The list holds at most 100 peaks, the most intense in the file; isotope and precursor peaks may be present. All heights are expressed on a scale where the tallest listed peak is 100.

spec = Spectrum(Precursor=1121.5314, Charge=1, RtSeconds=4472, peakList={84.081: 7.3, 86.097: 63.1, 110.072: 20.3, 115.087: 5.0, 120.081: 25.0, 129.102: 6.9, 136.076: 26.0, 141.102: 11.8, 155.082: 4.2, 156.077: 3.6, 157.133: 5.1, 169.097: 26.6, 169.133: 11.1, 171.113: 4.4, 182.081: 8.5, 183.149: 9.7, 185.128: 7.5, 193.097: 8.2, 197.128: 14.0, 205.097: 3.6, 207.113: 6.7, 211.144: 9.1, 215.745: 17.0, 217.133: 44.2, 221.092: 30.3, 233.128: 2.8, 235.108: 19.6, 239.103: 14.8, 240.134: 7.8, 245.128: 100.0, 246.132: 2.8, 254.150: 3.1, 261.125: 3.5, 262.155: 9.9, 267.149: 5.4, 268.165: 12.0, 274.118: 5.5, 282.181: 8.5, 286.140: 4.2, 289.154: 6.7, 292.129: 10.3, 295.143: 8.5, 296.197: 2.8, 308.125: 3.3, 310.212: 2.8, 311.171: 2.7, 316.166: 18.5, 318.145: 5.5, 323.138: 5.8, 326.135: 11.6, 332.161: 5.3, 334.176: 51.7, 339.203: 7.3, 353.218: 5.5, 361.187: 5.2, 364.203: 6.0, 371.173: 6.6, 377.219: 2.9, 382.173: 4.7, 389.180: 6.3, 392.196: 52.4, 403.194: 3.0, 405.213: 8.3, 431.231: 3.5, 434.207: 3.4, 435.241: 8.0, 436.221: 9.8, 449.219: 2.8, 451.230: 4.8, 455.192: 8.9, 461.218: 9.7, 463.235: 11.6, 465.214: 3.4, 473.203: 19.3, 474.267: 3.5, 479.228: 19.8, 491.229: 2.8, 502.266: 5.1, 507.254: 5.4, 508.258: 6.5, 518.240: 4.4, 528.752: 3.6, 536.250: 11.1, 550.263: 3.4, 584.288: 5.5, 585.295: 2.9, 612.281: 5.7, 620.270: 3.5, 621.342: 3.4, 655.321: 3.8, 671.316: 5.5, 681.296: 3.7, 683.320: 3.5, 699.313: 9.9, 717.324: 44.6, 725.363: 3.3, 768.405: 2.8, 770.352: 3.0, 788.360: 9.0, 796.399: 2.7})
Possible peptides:
1) GYIAPFFSGY [very strong]
Modifications: none | Theoretical neutral mass: 1120.5229 Da | Precursor error: +1.0 ppm | Backbone bonds with an ion: 8 of 9 | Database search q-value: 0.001 | Protein: Neuropeptide-like 4 (HERILL_LOCUS4698, A0A7R8YRK1) | Location: 17-26 | Organism: Hermetia illucens | Neutral mass: 1120.524 Da
Ion assignments:
m/z 86.097: L/I immonium
m/z 392.196: int PFF
m/z 334.176: b3
m/z 717.324: y6
m/z 221.092: b2
m/z 136.076: Y immonium
m/z 120.081: F immonium
m/z 479.228: int PFFS
m/z 473.203: y4
m/z 316.166: int APF
m/z 239.103: y2
m/z 463.235: int APFF
m/z 326.135: y3
m/z 536.250: int PFFSG
m/z 292.129: int FSG
m/z 699.313: y6-H2O
m/z 788.360: y7
m/z 455.192: y4-H2O
m/z 182.081: y1
m/z 282.181: int IAP
m/z 405.213: b4
m/z 193.097: a2
m/z 274.118: int FSG-H2O
m/z 502.266: b5
m/z 474.267: a5
m/z 620.270: y5
m/z 308.125: y3-H2O
m/z 770.352: y7-H2O
m/z 377.219: a4
m/z 768.405: a7
m/z 796.399: b7

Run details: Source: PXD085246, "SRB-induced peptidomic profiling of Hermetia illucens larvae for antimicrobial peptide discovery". The sample analysed here came from Hermetia illucens. The study looks for antimicrobial peptides that black soldier fly larvae make when challenged with the sulfate-reducing bacterium Desulfovibrio vulgaris. Fifth-instar larvae injected with D. vulgaris were compared with untreated control larvae by peptidomics, and upregulated peptides were screened as antimicrobial candidates. Was there a digestion step? No, the peptides were measured without protease treatment. Instrument used: Q Exactive HF-X. Fragmentation used: HCD.